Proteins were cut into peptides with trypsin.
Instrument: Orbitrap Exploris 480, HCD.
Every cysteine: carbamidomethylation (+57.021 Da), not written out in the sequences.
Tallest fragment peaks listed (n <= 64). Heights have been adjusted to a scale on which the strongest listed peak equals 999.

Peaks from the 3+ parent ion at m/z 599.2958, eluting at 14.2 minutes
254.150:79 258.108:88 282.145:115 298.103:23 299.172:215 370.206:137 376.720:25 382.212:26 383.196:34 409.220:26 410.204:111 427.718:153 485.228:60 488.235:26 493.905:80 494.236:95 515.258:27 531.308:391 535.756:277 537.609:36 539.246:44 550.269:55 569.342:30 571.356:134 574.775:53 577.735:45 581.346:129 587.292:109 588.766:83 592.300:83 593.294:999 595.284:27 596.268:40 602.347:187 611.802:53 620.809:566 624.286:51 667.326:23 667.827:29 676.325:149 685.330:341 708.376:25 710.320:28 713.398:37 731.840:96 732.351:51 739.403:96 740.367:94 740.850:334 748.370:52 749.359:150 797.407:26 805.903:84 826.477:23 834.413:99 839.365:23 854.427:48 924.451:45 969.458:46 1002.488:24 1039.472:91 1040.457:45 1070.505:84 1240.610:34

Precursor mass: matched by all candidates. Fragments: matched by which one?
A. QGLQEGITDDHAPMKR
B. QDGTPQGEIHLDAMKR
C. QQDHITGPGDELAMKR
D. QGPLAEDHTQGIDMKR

A. Match counts for b and y ions: 18 for A, 1 for B, 1 for C and 3 for D.

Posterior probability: 99%
Assigned peaks:
258.108	internal QE
282.145	b(3)-NH3
299.172	b(3)
370.206	y(6)^2
409.220	b(4)-H2O
410.204	b(4)-NH3
427.718	y(7)^2
485.228	y(8)^2
531.308	y(4)
535.756	y(9)^2
539.246	b(5)-NH3
588.766	b(11)-H2O^2
592.300	y(10)^2
593.294	prec-H2O^3
595.284	b(6)-H2O
596.268	b(6)-NH3
602.347	y(5)
611.802	y(11)-H2O^2
620.809	y(11)^2
624.286	b(12)-H2O^2
676.325	y(12)-H2O^2
685.330	y(12)^2
739.403	y(6)
740.850	y(13)-NH3^2
749.359	y(13)^2
805.903	y(14)^2
834.413	y(15)^2
854.427	y(7)
924.451	b(9)-H2O
969.458	y(8)
1039.472	b(10)-H2O
1040.457	b(10)-NH3
1070.505	y(9)
1240.610	y(11)